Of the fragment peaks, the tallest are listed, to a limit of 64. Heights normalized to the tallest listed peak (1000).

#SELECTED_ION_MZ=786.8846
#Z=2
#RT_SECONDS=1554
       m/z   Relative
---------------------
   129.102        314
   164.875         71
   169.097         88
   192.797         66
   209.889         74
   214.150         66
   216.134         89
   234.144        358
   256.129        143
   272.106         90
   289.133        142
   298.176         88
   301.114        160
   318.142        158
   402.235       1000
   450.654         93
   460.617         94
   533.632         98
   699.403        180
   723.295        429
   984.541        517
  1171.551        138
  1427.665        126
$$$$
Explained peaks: y(2) at 234.144; y(4) at 402.235; y(7) at 699.403; y(10) at 984.541; b(4) at 301.114; b(12) at 1171.551; y(1)-H2O at 129.102; y(2)-H2O at 216.134; y(14)-NH3 at 1427.665; int. PA at 169.097; int. PAS at 256.129; int. C[Carbamidomethyl]K at 289.133; int. PSL at 298.176
Putative IDs:
1. AGGDC[Carbamidomethyl]KPTSPSLPASK (90%)
PTMs: carbamidomethylation on C5
Molecular formula: C65H109N19O24S
Precursor mass error: -4.3 ppm
Matched intensity: 73%
Bond coverage: 5 of 15
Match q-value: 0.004
Observed mass: 1571.755 Da

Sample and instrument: Sample organism: Mus musculus. Enzymatic digestion was performed using trypsin. Instrument: Q Exactive (fragmentation by HCD).